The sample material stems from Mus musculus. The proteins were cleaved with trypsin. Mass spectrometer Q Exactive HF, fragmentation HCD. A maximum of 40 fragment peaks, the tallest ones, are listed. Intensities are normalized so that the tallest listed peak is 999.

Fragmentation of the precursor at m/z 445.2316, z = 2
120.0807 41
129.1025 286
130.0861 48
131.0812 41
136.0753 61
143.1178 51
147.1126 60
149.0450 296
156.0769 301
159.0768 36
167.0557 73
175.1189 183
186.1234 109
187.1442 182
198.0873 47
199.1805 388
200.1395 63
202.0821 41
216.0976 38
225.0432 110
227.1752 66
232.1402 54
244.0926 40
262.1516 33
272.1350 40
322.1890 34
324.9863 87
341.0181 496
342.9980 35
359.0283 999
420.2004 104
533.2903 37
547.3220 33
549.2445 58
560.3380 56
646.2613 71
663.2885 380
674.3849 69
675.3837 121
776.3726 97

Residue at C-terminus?
Arginine (R).

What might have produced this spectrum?
#1 LLNEMNR: confident

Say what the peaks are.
[(175.1189, "y1"), (420.2004, "y3"), (549.2445, "y4"), (663.2885, "y5"), (776.3726, "y6"), (227.1752, "b2"), (272.1350, "y2-NH3"), (646.2613, "y5-NH3"), (199.1805, "a2")]